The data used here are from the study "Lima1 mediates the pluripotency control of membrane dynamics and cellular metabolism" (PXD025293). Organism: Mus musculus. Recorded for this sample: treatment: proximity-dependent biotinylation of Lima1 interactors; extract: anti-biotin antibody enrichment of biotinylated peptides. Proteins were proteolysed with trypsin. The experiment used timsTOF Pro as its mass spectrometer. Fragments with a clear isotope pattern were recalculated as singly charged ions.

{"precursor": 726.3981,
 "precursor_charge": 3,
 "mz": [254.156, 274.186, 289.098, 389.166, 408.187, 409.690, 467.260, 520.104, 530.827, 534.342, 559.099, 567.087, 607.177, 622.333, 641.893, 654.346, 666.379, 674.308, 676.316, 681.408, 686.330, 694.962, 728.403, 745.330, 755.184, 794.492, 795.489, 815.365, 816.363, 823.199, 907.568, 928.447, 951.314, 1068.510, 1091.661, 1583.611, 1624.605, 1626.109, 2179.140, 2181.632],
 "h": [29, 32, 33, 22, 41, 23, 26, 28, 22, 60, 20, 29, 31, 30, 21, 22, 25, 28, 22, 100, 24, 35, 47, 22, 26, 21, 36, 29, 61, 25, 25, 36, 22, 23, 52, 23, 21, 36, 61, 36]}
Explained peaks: 681.41 is y5 | 534.34 is y4 | 1091.66 is y9 | 928.45 is b8 | 274.19 is y2 | 815.37 is b7 | 907.57 is y7 | 686.33 is b6 | 1068.51 is b10-H2O | 794.49 is y6
Sequence: AVQC(cam)VQELASPSLLFIFVR (99%)
Molecular formula: C100H161N25O27S | Mass error: +0.5 ppm | Residues the ladder does not order: A1-Q6, A9-S10, P11-S12, I16-F17, V18-R19